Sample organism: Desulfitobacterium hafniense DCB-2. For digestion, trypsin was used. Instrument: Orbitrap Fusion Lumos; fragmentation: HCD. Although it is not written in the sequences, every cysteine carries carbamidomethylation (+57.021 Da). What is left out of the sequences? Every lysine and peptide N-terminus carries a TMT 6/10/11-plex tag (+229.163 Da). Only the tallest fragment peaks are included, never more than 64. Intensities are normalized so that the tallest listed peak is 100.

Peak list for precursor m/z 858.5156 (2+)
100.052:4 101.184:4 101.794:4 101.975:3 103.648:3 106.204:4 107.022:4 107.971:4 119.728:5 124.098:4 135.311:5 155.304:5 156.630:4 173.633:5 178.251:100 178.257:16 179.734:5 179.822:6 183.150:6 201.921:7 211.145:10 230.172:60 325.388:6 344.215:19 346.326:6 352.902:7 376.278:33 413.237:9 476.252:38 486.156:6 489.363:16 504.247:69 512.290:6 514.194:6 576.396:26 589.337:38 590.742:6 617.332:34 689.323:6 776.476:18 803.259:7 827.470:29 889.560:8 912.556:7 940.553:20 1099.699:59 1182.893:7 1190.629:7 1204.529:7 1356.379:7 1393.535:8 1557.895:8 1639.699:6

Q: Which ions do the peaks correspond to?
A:
376.278 → y(1) +K
489.363 → y(2) +L
576.396 → y(3) +S
776.476 → y(5) +AE
889.560 → y(6) +L
1099.699 → y(8) +PL
344.215 → b(1) +N
504.247 → b(2) +C
617.332 → b(3) +L
827.470 → b(5) +PL
940.553 → b(6) +L
476.252 → a(2)
589.337 → a(3)
912.556 → a(6)
183.150 → int. LP-CO
211.145 → int. LP
230.172 → whole tag

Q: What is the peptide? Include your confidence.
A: {"NCLPLLAESLK": 0.99}